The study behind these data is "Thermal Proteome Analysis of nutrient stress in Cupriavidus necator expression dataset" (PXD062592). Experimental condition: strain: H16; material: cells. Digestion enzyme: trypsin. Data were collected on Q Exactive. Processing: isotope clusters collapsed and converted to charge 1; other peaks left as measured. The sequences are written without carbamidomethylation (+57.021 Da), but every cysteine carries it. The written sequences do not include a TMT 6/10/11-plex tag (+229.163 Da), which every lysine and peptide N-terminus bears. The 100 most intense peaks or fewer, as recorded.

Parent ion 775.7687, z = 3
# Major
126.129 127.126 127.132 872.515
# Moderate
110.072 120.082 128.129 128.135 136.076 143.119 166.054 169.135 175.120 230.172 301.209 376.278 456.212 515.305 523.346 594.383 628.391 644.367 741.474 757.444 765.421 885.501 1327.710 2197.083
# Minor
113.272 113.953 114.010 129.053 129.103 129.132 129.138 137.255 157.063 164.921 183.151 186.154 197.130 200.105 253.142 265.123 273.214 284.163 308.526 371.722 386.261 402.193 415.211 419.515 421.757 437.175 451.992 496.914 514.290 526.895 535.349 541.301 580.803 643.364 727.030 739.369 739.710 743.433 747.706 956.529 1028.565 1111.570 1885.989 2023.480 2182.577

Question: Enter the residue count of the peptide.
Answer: Its length is 17 residues.

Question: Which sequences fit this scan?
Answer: GVIELMPVSDGIQYAFK
Confidence in the match: confident

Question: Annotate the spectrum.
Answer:
120.082 → imm(F)
126.129 → tag reporter
127.126 → tag reporter
127.132 → tag reporter
128.129 → tag reporter
128.135 → tag reporter
129.132 → tag reporter
129.138 → tag reporter
136.076 → imm(Y)
169.135 → internal PV-CO
197.130 → internal PV
230.172 → tag ion
284.163 → internal PVS
376.278 → y1
386.261 → b2
456.212 → internal PVSDG
523.346 → y2
594.383 → y3
628.391 → b4
741.474 → b5
757.444 → y4
872.515 → b6
885.501 → y5
1327.710 → b11

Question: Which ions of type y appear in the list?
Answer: y1, y2, y3, y4 and y5.

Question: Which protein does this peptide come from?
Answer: Ornithine cyclodeaminase (H16_A0689, Q0KDT4), residues 58 to 74.

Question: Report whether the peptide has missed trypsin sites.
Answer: It has none.

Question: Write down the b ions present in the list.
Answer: b2, b4, b5, b6 and b11.